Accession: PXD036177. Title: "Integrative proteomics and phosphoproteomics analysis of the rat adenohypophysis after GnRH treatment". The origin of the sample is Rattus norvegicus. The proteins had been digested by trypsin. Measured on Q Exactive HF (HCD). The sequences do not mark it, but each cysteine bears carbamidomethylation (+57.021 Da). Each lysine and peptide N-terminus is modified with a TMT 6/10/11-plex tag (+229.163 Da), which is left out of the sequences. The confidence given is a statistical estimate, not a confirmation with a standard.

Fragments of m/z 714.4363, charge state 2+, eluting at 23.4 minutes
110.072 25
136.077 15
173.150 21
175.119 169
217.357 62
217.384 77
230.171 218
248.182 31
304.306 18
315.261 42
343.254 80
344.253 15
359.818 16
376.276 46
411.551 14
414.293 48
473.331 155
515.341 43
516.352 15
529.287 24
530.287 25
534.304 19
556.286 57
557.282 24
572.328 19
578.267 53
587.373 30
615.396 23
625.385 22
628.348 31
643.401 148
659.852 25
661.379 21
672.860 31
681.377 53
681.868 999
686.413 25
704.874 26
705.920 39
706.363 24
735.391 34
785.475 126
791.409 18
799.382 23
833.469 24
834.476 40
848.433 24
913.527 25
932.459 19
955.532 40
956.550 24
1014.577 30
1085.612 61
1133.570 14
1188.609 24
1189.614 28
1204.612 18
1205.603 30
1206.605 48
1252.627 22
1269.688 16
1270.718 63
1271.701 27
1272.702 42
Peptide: IATQPTNPK
Estimated confidence: confident, 99%
Modified residues: only the fixed ones | Molecular formula: C58[13C]8H112N14[15N]2O18 | Calculated mass: 1426.8550 Da | Explained intensity: 32% | Backbone bonds with an ion: 7 of 8 | From protein: mitogen-activated protein kinase kinase kinase (Map3k2, F1M9D0) | Protein positions: 573-581 | Taxon: Rattus norvegicus | Neutral mass: 1426.858 Da | Order not fixed by the main ion series: P5-T6
What each peak is: whole tag = 230.17 | a1 = 315.26 | b1 = 343.25 | y1 = 376.28 | b2 = 414.29 | y2 = 473.33 | b3 = 515.34 | y8-18^2 = 534.30 | y3 = 587.37 | b4-18 = 625.39 | b4 = 643.40 | parent-17^2 = 705.92 | y5 = 785.48 | y6 = 913.53 | b7 = 955.53 | y7 = 1014.58 | y8 = 1085.61